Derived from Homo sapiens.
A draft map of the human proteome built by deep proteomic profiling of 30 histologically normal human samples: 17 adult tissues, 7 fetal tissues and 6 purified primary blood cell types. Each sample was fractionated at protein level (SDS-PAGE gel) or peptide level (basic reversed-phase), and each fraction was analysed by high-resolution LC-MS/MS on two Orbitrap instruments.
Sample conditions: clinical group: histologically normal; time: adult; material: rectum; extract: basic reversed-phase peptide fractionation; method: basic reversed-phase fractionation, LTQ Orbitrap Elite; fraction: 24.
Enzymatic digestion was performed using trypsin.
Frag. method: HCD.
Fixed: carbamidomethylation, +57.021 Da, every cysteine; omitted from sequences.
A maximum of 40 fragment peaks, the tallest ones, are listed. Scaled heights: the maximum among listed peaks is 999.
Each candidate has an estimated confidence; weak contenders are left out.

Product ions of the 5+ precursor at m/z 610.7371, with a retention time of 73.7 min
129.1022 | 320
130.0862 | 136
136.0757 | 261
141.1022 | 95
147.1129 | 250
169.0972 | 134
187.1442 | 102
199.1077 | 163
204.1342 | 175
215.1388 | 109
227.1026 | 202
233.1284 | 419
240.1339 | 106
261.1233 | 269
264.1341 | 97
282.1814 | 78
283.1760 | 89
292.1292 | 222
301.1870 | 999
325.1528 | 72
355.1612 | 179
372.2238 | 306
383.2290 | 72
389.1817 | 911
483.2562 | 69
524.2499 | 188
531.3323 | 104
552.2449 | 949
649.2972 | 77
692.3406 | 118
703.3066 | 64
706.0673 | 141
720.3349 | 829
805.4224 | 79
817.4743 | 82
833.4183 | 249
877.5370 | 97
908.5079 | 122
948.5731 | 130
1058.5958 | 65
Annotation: [(147.11, "y1"), (204.13, "y2"), (301.19, "y3"), (372.22, "y4"), (877.54, "y8"), (948.57, "y9"), (531.33, "y10 2+"), (817.47, "y15 2+"), (1058.60, "y19 2+"), (706.07, "y19 3+"), (261.12, "b2"), (389.18, "b3"), (552.24, "b4"), (649.30, "b5"), (720.33, "b6"), (833.42, "b7"), (129.10, "y1-H2O"), (130.09, "y1-NH3"), (283.18, "y3-H2O"), (703.31, "b6-NH3"), (233.13, "a2"), (524.25, "a4"), (692.34, "a6"), (805.42, "a7"), (141.10, "internal PA-CO"), (169.10, "internal PA"), (187.14, "internal LT-CO"), (199.11, "internal TP"), (215.14, "internal LT"), (227.10, "internal PE"), (264.13, "internal YQ-CO"), (282.18, "internal PAL"), (292.13, "internal YQ"), (355.16, "internal PEQ"), (383.23, "internal PALT"), (483.26, "internal PEQK"), (136.08, "immonium Y")]
Call: PYQYPALTPEQKKELSDIAHRIVAPGK, probability 0.99
Precursor error: +3.1 ppm; Explained intensity: 97%; Precursor neutral mass: 3048.649 Da; Stretches of unproven order: P1-Y2, P9-K12, K13-D17, H20-V23